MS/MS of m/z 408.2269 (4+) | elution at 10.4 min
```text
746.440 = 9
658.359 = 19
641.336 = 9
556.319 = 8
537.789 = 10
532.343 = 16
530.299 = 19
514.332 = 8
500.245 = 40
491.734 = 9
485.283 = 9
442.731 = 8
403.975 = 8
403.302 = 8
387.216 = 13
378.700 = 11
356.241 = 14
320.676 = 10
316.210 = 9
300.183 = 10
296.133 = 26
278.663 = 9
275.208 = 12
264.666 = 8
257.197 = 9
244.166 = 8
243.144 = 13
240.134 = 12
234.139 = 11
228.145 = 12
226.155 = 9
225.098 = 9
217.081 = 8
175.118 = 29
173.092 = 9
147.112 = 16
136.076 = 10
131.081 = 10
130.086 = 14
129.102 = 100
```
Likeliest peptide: AADKAVAMVMKEIPR, probability 40%
Measured neutral mass: 1628.878 Da
Assigned peaks: y1 at 175.118, y6++ at 387.216, y9++ at 537.789, b6 at 556.319, b6++ at 278.663, y6-NH3++ at 378.700, prec-NH3++++ at 403.975

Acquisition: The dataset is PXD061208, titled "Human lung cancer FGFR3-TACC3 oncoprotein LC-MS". Species: Homo sapiens. Experimental condition: strain: A549; material: cell lysate immunoprecipitate; genotype: FGFR3 overexpression; extract: anti-FLAG immunoprecipitation. Protease: trypsin. Fragment spectra were generated by HCD and measured on Orbitrap Exploris 480.